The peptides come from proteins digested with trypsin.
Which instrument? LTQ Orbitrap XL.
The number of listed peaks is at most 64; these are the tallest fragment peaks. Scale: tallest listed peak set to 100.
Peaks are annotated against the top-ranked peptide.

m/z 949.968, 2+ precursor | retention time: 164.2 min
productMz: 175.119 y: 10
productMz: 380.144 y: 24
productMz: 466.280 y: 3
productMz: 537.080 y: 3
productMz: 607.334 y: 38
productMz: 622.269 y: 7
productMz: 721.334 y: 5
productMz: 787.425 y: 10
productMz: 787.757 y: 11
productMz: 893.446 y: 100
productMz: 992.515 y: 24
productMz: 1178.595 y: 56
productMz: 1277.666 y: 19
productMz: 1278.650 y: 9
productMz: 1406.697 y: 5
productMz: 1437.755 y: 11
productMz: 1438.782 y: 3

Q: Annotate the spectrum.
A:
y1 +R	175.12
y3 +KY	466.28
y7	893.45
y8 +V	992.52
y9 +W	1178.60
y10 +V	1277.67
y11 +E	1406.70
b3 +TYD	380.14
b5 +LE	622.27
b6 +V	721.33

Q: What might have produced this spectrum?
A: TYDLEVWVPSQDKYR (near certain, 99%)